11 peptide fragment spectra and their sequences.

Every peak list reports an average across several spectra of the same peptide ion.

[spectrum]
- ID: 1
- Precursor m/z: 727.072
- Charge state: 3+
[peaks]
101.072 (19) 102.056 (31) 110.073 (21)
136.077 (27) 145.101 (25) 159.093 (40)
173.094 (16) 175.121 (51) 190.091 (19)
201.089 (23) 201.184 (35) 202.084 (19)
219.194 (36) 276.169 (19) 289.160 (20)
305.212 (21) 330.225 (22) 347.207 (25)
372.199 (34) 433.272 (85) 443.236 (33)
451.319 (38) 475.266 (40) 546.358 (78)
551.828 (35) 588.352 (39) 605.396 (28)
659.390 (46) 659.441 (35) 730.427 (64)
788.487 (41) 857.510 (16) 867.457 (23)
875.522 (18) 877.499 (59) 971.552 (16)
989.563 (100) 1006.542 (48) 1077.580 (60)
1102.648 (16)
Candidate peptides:
#1 (itraq8)-QLLESNIAEFAALQATR | confident, 99%
Mods: an iTRAQ 8-plex tag on the N-terminus | Elemental formula: C89[13C]7H159N26[15N]O30 | Calculated mass: 2178.1951 Da | Bond coverage: 16 of 16 | Source protein: Uxu operon transcriptional regulator (uxuR, P39161) | Organism: Escherichia coli
Peaks accounted for:
| m/z | ion |
|---|---|
| 175.121 | y1 |
| 276.169 | y2 |
| 347.207 | y3 |
| 475.266 | y4 |
| 588.352 | y5 |
| 659.390 | y6 |
| 730.427 | y7 |
| 877.499 | y8 |
| 1006.542 | y9 |
| 1077.580 | y10 |
| 433.272 | b1 |
| 546.358 | b2 |
| 659.441 | b3 |
| 788.487 | b4 |
| 875.522 | b5 |
| 989.563 | b6 |
| 1102.648 | b7 |
| 857.510 | b5-H2O |
| 971.552 | b6-H2O |
| 145.101 | int. AT-CO |
| 173.094 | int. AT |
| 201.089 | int. AE |
| 202.084 | int. SN |
| 101.072 | immonium Q |
| 102.056 | immonium E |
| 305.212 | whole tag |

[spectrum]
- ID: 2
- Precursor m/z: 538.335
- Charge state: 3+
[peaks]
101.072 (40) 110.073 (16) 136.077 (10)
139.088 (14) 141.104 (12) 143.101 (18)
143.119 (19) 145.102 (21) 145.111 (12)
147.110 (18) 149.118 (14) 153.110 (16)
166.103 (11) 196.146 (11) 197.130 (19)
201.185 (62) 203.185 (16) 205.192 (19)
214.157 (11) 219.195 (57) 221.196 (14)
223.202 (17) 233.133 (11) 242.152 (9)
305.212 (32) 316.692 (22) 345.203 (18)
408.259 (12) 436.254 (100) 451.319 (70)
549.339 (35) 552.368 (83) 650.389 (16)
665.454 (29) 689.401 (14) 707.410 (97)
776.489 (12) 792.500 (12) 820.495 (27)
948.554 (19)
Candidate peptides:
#1 (itraq8)-MITGIQITK(itraq8) | confident, 99%
Mods: an iTRAQ 8-plex tag on the N-terminus and an iTRAQ 8-plex tag on K9 | Elemental formula: C58[13C]14H129N17[15N]2O19S | Calculated mass: 1611.9843 Da | Bond coverage: 8 of 8 | Source protein: Autonomous glycyl radical cofactor (grcA, P68066) | Organism: Escherichia coli
Peaks accounted for:
| m/z | ion |
|---|---|
| 451.319 | y1 |
| 552.368 | y2 |
| 665.454 | y3 |
| 436.254 | b1 |
| 549.339 | b2 |
| 650.389 | b3 |
| 707.410 | b4 |
| 820.495 | b5 |
| 948.554 | b6 |
| 776.489 | y4-NH3 |
| 689.401 | b4-H2O |
| 408.259 | a1 |
| 792.500 | a5 |
| 214.157 | int. IQ-CO |
| 242.152 | int. IQ |
| 101.072 | immonium Q |
| 305.212 | whole tag |

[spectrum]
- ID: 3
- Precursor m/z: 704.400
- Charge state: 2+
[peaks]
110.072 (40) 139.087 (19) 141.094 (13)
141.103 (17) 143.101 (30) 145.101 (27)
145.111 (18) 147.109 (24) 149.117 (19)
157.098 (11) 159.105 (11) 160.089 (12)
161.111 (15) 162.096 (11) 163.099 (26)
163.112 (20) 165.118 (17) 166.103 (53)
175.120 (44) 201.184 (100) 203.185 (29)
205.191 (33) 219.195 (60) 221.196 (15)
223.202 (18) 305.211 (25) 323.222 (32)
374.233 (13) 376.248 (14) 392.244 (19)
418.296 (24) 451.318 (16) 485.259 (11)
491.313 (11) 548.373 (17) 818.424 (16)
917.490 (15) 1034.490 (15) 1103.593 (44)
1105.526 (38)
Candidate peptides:
#1 (itraq8)-SVVSGATPVMR | fairly confident, 90%
Mods: an iTRAQ 8-plex tag on the N-terminus | Elemental formula: C53[13C]7H106N17[15N]O18S | Calculated mass: 1406.7858 Da | Bond coverage: 4 of 10 | Source protein: Methionine--tRNA ligase (metG, P00959) | Organism: Escherichia coli
Peaks accounted for:
| m/z | ion |
|---|---|
| 175.120 | y1 |
| 818.424 | y8 |
| 917.490 | y9 |
| 392.244 | b1 |
| 491.313 | b2 |
| 485.259 | y4-NH3 |
| 305.211 | whole tag |

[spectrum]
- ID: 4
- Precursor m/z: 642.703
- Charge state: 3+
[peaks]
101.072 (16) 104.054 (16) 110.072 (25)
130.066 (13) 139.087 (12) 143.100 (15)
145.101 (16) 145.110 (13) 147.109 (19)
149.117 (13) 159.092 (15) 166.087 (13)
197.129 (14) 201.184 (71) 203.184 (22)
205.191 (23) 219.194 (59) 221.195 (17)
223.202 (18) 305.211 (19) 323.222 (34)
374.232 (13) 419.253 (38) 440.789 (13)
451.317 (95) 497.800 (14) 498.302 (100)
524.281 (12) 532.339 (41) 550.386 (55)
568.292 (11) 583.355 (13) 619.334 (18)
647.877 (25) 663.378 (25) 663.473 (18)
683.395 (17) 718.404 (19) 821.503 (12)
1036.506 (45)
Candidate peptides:
#1 (itraq8)-NLMSDGNVQIVK(itraq8) | confident, 99%
Mods: an iTRAQ 8-plex tag on the N-terminus and an iTRAQ 8-plex tag on K12 | Elemental formula: C69[13C]14H144N22[15N]2O25S | Calculated mass: 1925.0866 Da | Bond coverage: 7 of 11 | Source protein: Protein YdhQ (ydhQ, P77552) | Organism: Escherichia coli
Peaks accounted for:
| m/z | ion |
|---|---|
| 451.317 | y1 |
| 550.386 | y2 |
| 663.473 | y3 |
| 419.253 | b1 |
| 532.339 | b2 |
| 663.378 | b3 |
| 1036.506 | b7 |
| 101.072 | immonium Q |
| 104.054 | immonium M |
| 305.211 | whole tag |

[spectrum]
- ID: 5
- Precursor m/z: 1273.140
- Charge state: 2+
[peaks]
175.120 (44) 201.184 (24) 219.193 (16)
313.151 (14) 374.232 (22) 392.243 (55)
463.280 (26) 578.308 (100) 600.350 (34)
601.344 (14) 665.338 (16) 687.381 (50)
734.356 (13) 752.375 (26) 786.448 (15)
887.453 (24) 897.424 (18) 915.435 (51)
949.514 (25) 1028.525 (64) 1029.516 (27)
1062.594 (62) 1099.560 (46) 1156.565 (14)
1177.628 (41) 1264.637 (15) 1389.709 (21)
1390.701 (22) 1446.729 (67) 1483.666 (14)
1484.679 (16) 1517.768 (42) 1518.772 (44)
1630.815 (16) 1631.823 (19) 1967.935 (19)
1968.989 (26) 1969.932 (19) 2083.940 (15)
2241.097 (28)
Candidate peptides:
#1 (itraq8)-SADSSYLAGPDDIYVSPSQIR | confident, 99%
Mods: an iTRAQ 8-plex tag on the N-terminus | Elemental formula: C104[13C]7H173N28[15N]O39 | Calculated mass: 2544.2651 Da | Bond coverage: 16 of 20 | Source protein: Transcription termination factor Rho (rho, P0AG30) | Organism: Escherichia coli
Peaks accounted for:
| m/z | ion |
|---|---|
| 175.120 | y1 |
| 600.350 | y5 |
| 687.381 | y6 |
| 786.448 | y7 |
| 949.514 | y8 |
| 1062.594 | y9 |
| 1177.628 | y10 |
| 1389.709 | y12 |
| 1446.729 | y13 |
| 1517.768 | y14 |
| 1630.815 | y15 |
| 1967.935 | y18 |
| 392.243 | b1 |
| 463.280 | b2 |
| 578.308 | b3 |
| 665.338 | b4 |
| 752.375 | b5 |
| 915.435 | b6 |
| 1028.525 | b7 |
| 1099.560 | b8 |
| 1156.565 | b9 |
| 1483.666 | b12 |
| 734.356 | b5-H2O |
| 2241.097 | b19-NH3 |
| 887.453 | a6 |
| 1264.637 | precursor-NH3++ |
| 313.151 | int. PSQ |
| 601.344 | y5 13C |
| 1029.516 | b7 13C |
| 1390.701 | y12 13C |
| 1484.679 | b12 13C |
| 1518.772 | y14 13C |
| 1631.823 | y15 13C |

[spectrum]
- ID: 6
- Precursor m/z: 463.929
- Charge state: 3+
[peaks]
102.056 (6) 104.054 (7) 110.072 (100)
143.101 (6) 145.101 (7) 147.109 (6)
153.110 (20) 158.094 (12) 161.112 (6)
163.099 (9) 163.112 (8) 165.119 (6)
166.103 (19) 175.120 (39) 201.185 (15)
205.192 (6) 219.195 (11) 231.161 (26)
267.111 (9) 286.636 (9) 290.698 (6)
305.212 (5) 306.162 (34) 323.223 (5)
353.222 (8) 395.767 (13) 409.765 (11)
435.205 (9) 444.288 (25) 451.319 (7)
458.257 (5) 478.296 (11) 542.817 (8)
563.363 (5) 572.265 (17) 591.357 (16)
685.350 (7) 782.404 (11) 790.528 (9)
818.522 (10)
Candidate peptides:
#1 (itraq8)-RFPLHEMR | confident, 99%
Mods: an iTRAQ 8-plex tag on the N-terminus | Elemental formula: C55[13C]7H100N19[15N]O14S | Calculated mass: 1388.7654 Da | Bond coverage: 7 of 7
Peaks accounted for:
| m/z | ion |
|---|---|
| 175.120 | y1 |
| 306.162 | y2 |
| 435.205 | y3 |
| 572.265 | y4 |
| 286.636 | y4++ |
| 685.350 | y5 |
| 782.404 | y6 |
| 231.161 | b1++ |
| 353.222 | b3++ |
| 818.522 | b4 |
| 409.765 | b4++ |
| 478.296 | b5++ |
| 542.817 | b6++ |
| 158.094 | y1-NH3 |
| 591.357 | b2-NH3 |
| 790.528 | a4 |
| 458.257 | precursor-NH3+++ |
| 267.111 | int. HE |
| 102.056 | immonium E |
| 104.054 | immonium M |
| 110.072 | immonium H |
| 305.212 | whole tag |

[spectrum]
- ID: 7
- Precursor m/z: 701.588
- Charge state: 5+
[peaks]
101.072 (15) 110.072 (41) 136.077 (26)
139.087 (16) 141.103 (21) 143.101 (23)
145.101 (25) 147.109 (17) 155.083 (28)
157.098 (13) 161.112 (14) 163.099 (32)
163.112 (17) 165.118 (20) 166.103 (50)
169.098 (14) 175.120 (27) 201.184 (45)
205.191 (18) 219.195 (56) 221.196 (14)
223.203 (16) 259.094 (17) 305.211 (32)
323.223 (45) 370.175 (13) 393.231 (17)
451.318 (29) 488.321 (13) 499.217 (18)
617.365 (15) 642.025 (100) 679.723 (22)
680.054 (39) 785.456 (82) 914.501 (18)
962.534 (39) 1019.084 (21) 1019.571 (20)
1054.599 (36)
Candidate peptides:
#1 (itraq8)-K(itraq8)LGNTRPC(cam)TTADLALPGSQEPAEVTLR | fairly confident, 90%
Mods: an iTRAQ 8-plex tag on the N-terminus, an iTRAQ 8-plex tag on K1 and carbamidomethylation on C8 | Elemental formula: C136[13C]14H255N43[15N]2O48S | Calculated mass: 3502.9027 Da | Bond coverage: 8 of 26 | Source protein: Anaerobic glycerol-3-phosphate dehydrogenase subunit A (glpA, P0A9C0) | Organism: Escherichia coli
Peaks accounted for:
| m/z | ion |
|---|---|
| 175.120 | y1 |
| 488.321 | y4 |
| 617.365 | y5 |
| 785.456 | y7 |
| 393.231 | y7++ |
| 914.501 | y8 |
| 962.534 | b12++ |
| 642.025 | b12+++ |
| 1019.084 | b13++ |
| 679.723 | b13+++ |
| 1054.599 | b14++ |
| 370.175 | int. PGSQ |
| 499.217 | int. PGSQE |
| 101.072 | immonium Q |
| 305.211 | whole tag |
| 680.054 | b13+++ 13C |
| 1019.571 | b13++ 13C |

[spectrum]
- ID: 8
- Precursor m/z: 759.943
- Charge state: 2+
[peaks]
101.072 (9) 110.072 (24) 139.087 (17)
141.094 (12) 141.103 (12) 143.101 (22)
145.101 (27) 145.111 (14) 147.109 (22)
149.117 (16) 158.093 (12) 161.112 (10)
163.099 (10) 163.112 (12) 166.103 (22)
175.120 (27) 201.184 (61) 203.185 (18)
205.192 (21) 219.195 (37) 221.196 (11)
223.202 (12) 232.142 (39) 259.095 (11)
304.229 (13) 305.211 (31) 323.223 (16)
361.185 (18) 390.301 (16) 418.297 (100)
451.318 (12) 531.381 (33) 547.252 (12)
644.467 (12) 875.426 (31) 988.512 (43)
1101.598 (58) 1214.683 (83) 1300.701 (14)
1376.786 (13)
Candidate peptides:
#1 (itraq8)-LILSQLGEEGR | confident, 99%
Mods: an iTRAQ 8-plex tag on the N-terminus | Elemental formula: C59[13C]7H115N18[15N]O21 | Calculated mass: 1517.8720 Da | Bond coverage: 7 of 10 | Source protein: Ribosomal RNA small subunit methyltransferase H (rsmH, P60390) | Organism: Escherichia coli
Peaks accounted for:
| m/z | ion |
|---|---|
| 175.120 | y1 |
| 232.142 | y2 |
| 361.185 | y3 |
| 547.252 | y5 |
| 875.426 | y8 |
| 988.512 | y9 |
| 1101.598 | y10 |
| 418.297 | b1 |
| 531.381 | b2 |
| 644.467 | b3 |
| 158.093 | y1-NH3 |
| 390.301 | a1 |
| 259.095 | int. EE |
| 101.072 | immonium Q |
| 305.211 | whole tag |

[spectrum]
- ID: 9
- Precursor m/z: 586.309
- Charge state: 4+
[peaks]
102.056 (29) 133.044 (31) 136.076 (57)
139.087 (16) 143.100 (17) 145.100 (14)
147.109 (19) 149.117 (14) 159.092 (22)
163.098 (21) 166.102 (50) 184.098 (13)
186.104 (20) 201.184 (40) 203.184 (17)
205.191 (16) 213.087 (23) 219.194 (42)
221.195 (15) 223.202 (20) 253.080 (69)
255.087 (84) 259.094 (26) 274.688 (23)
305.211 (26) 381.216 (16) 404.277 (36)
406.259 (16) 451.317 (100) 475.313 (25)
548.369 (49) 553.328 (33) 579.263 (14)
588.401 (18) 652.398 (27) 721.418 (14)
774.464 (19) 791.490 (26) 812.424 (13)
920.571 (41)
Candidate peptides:
#1 (itraq8)-TFVC(cam)VETAYASETQK(itraq8) | fairly confident, 90%
Mods: an iTRAQ 8-plex tag on the N-terminus, carbamidomethylation on C4 and an iTRAQ 8-plex tag on K15 | Elemental formula: C89[13C]14H164N24[15N]2O33S | Calculated mass: 2341.2085 Da | Bond coverage: 5 of 14 | Source protein: Putative glucose-6-phosphate 1-epimerase (yeaD, P39173) | Organism: Escherichia coli
Peaks accounted for:
| m/z | ion |
|---|---|
| 451.317 | y1 |
| 406.259 | b1 |
| 553.328 | b2 |
| 652.398 | b3 |
| 812.424 | b4 |
| 102.056 | immonium E |
| 133.044 | immonium C(cam) |
| 136.076 | immonium Y |
| 305.211 | whole tag |

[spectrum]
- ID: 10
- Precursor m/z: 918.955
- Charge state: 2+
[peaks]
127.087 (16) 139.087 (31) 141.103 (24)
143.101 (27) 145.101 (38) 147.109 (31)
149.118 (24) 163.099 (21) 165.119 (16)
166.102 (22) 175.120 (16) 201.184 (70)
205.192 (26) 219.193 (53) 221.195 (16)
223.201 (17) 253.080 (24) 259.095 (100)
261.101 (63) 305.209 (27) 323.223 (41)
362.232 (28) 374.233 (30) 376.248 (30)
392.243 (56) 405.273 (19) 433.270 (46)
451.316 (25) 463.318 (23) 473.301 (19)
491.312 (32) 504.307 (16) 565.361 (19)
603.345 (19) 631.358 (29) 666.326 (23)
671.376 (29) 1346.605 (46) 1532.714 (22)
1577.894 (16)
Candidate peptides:
#1 (itraq8)-SVPEQPNDEAYQR | fairly confident, 90%
Mods: an iTRAQ 8-plex tag on the N-terminus | Elemental formula: C71[13C]7H121N22[15N]O28 | Calculated mass: 1835.8957 Da | Bond coverage: 4 of 12 | Source protein: DNA recombination protein RmuC (rmuC, P0AG71) | Organism: Escherichia coli
Peaks accounted for:
| m/z | ion |
|---|---|
| 175.120 | y1 |
| 666.326 | y5 |
| 1346.605 | y11 |
| 392.243 | b1 |
| 491.312 | b2 |
| 473.301 | b2-H2O |
| 463.318 | a2 |
| 305.209 | whole tag |

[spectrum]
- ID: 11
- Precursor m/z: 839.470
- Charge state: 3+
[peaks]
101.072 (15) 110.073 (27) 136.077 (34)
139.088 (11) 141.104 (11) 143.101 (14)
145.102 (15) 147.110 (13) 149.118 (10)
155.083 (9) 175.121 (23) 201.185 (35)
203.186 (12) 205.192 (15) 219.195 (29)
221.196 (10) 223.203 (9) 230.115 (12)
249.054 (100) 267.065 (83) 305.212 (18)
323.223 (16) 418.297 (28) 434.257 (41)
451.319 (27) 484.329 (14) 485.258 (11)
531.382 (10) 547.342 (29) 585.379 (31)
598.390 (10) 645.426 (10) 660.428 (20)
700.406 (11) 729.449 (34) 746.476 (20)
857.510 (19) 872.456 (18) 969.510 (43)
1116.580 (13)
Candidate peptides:
#1 (itraq8)-LINTPASQGGIGDLYNFK(itraq8) | fairly confident, 90%
Mods: an iTRAQ 8-plex tag on the N-terminus and an iTRAQ 8-plex tag on K18 | Elemental formula: C100[13C]14H182N28[15N]2O33 | Calculated mass: 2515.3896 Da | Bond coverage: 6 of 17 | Source protein: Bifunctional aldehyde-alcohol dehydrogenase AdhE (adhE, P0A9Q7) | Organism: Escherichia coli
Peaks accounted for:
| m/z | ion |
|---|---|
| 451.319 | y1 |
| 598.390 | y2 |
| 418.297 | b1 |
| 531.382 | b2 |
| 645.426 | b3 |
| 746.476 | b4 |
| 729.449 | b4-NH3 |
| 101.072 | immonium Q |
| 136.077 | immonium Y |
| 305.212 | whole tag |

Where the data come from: Origin (species): Escherichia coli. Acquired with HCD fragmentation.